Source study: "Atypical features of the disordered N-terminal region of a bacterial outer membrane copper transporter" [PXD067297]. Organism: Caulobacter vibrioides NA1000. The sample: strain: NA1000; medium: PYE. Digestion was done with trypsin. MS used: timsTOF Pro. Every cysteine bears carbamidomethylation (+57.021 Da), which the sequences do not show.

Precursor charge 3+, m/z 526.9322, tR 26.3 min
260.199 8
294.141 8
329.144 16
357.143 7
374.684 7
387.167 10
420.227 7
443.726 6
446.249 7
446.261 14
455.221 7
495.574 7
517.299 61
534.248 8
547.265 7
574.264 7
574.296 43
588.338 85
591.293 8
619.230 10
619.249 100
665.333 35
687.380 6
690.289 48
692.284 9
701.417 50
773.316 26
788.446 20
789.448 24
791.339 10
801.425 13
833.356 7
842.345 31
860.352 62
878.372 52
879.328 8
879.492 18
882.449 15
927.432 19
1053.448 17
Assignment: REMSDATSIAAGELK
Match confidence: high, 99%
Other possibilities: none close
Mods: none | Molecular formula: C64H111N19O25S | Monoisotopic mass: 1577.7719 Da | Precursor error: +1.8 ppm | Share of listed intensity explained: 62% | Organism: Caulobacter vibrioides | Observed mass: 1577.775 Da
Fragment annotation: 260.199 = y2, 446.261 = y4, 517.299 = y5, 588.338 = y6, 701.417 = y7, 788.446 = y8, 619.249 = b5, 690.289 = b6, 791.339 = b7, 878.372 = b8, 773.316 = b7-H2O, 387.167 = b7-H2O 2+, 860.352 = b8-H2O, 329.144 = internal AAGE